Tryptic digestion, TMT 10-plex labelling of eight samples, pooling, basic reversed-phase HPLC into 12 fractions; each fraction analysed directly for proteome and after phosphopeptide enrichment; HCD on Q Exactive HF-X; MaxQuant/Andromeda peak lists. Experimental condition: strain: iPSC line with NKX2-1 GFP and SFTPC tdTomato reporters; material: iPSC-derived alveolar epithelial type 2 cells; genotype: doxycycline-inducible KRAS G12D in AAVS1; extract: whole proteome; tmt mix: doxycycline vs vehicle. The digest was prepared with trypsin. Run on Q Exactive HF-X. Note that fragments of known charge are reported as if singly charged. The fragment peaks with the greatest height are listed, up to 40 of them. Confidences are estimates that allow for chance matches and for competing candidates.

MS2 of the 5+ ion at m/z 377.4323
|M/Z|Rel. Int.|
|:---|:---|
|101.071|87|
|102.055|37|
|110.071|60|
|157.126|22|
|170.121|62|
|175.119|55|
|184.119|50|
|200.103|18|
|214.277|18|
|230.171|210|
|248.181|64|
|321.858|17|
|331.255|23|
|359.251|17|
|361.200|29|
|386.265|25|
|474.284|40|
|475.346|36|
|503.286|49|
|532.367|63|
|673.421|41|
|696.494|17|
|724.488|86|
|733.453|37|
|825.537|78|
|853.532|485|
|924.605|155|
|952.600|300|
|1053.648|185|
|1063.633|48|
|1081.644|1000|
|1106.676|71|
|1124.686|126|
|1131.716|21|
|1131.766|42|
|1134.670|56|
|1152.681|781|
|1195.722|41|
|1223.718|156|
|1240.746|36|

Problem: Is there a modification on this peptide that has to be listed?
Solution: Yes. Modification(s): a TMT 6/10/11-plex tag on the N-terminus, a TMT 6/10/11-plex tag on K2 and a TMT 6/10/11-plex tag on K11.

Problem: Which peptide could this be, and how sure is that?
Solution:
  [+229.1629]-HK[+229.1629]EVEAAQGVK[+229.1629] (high, 99%)

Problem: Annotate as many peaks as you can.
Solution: [(475.346, "y2"), (532.367, "y3"), (184.119, "b1^2"), (724.488, "b2"), (853.532, "b3"), (952.600, "b4"), (1081.644, "b5"), (1152.681, "b6"), (1223.718, "b7"), (359.251, "y1-NH3"), (1063.633, "b5-H2O"), (1134.670, "b6-H2O"), (696.494, "a2"), (825.537, "a3"), (924.605, "a4"), (1053.648, "a5"), (1124.686, "a6"), (1195.722, "a7"), (200.103, "int AQ"), (101.071, "imm. Q"), (102.055, "imm. E"), (110.071, "imm. H"), (230.171, "cleaved tag")]